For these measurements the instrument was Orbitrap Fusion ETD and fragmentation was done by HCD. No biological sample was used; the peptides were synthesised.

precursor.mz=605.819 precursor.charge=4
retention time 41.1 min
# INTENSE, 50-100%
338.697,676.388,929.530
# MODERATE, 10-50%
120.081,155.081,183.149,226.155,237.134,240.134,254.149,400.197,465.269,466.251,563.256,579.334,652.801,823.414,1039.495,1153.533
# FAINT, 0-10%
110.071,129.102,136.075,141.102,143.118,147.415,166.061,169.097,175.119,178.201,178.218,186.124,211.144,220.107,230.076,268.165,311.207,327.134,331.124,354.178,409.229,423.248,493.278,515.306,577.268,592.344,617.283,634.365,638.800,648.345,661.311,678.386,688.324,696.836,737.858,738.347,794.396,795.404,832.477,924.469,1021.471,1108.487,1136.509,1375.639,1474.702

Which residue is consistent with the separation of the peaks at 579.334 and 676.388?
Delta = 97.054; match: proline (P) (residue mass 97.053).

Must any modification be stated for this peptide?
No reportable modification.

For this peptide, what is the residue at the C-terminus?
R, arginine.

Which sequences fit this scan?
* VHYYIFTDNPAAVPGVPLGPHR | 99%

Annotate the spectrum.
Imm-H: 110.071
Imm-F: 120.081
Imm-Y: 136.075
internal PA-CO: 141.102
internal PG: 155.081
internal PA: 169.097
y1: 175.119
internal PL-CO: 183.149
internal PL: 211.144
internal DN: 230.076
b2: 237.134
internal PAA: 240.134
internal VPG: 254.149
internal AVP: 268.165
internal YY: 327.134
internal TDN: 331.124
y6^2+: 338.697
internal NPAA: 354.178
b3: 400.197
y3: 409.229
y13^3+: 423.248
y9^2+: 465.269
y4: 466.251
internal PAAVPG: 493.278
b4: 563.256
b9^2+: 577.268
y5: 579.334
b10-NH3^2+: 617.283
y13^2+: 634.365
b11-NH3^2+: 652.801
b11^2+: 661.311
y6: 676.388
b12-NH3^2+: 688.324
b12^2+: 696.836
b13-NH3^2+: 737.858
b13-NH3^2+ iso1: 738.347
b6: 823.414
y8: 832.477
b7: 924.469
y9: 929.530
b8-H2O: 1021.471
b8: 1039.495
b9-NH3: 1136.509
b9: 1153.533
b12-NH3: 1375.639
b13-NH3: 1474.702

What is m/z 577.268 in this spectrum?
The peak at m/z 577.268 belongs to b9^2+, i.e. the first 9 residues (VHYYIFTDN), charge 2+.

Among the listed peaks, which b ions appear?
b2, b3, b4, b6, b7, b8, b9, b11 and b12.

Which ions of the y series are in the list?
y1, y3, y4, y5, y6, y8, y9 and y13.